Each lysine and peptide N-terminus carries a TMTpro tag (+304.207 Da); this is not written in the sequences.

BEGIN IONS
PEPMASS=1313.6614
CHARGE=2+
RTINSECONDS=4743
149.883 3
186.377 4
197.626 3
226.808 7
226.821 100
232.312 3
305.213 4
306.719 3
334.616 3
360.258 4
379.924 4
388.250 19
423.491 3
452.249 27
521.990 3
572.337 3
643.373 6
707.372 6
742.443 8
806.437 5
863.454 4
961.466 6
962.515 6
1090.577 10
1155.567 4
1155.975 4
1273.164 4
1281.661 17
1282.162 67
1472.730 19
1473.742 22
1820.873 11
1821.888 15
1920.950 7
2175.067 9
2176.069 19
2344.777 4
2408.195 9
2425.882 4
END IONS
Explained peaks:
| m/z | ion |
|---|---|
| 961.466 | y8 |
| 1472.730 | y13 |
| 1820.873 | y16 |
| 2175.067 | y20 |
| 452.249 | b1 |
| 707.372 | b4 |
| 806.437 | b5 |
| 863.454 | b6 |
| 572.337 | b3-CH4SO |
| 643.373 | b4-CH4SO |
| 742.443 | b5-CH4SO |
| 1090.577 | b8-CH4SO |
| 1281.661 | precursor-CH4SO²⁺ |
| 305.213 | intact tag |
| 1473.742 | y13 iso1 |
| 1821.888 | y16 iso1 |
| 2176.069 | y20 iso1 |
Peptide matches:
  M(ox)PSAVGYQPTLAEEMGVLQER, probability 90%
Modifications: oxidation on M1
Molecular formula: C107[13C]7H185N27[15N]2O37S2
Theoretical neutral mass: 2625.3103 Da
Intensity explained: 41%
Observed mass: 2625.308 Da
Order not fixed by the main ion series: P2-A4, Y7-Q8, P9-E13, E14-R21

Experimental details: Digestion was done with trypsin. Analysis was carried out on Orbitrap Fusion Lumos.